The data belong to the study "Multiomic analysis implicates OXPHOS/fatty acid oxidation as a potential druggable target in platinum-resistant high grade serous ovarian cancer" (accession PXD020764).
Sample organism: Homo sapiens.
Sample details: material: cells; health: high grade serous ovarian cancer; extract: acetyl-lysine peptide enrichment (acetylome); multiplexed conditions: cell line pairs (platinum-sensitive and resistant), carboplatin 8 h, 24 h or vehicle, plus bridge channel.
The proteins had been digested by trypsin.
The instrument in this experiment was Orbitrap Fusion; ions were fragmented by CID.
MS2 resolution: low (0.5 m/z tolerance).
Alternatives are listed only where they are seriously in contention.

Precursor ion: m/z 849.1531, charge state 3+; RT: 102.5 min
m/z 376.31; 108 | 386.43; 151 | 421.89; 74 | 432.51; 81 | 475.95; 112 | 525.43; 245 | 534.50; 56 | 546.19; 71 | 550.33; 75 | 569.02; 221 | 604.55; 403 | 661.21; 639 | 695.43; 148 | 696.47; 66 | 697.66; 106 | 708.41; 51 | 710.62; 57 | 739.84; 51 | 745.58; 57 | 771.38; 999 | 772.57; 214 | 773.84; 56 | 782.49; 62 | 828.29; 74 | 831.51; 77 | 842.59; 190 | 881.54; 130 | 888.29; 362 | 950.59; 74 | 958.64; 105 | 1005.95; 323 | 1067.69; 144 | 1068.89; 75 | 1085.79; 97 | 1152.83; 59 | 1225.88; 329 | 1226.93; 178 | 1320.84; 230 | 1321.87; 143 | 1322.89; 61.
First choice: [TMT6plex]-PSPAISVSVSAPAFYAPQK[Acetyl]K[TMT6plex] (confident)
Modifications: a TMT 6/10/11-plex tag on the N-terminus, acetylation on K19 and a TMT 6/10/11-plex tag on K20
Precursor mass error: +0.7 ppm
Bond coverage: 9 of 19
Neutral mass: 2544.437 Da
Labelled peaks: 376.31 [y1], 842.59 [y5], 421.89 [y5++], 1152.83 [y7], 1320.84 [y9], 695.43 [b5], 782.49 [b6], 881.54 [b7], 1067.69 [b9], 534.50 [b9++], 1225.88 [b11], 697.66 [b13++], 888.29 [b16++], 1085.79 [b19++], 950.59 [b8-H2O], 569.02 [b10-H2O++], 604.55 [b11-H2O++], 386.43 [y4++ or a2], 771.38 [b14++ or y4], 1226.93 [b11 isotope], 1321.87 [y9 isotope]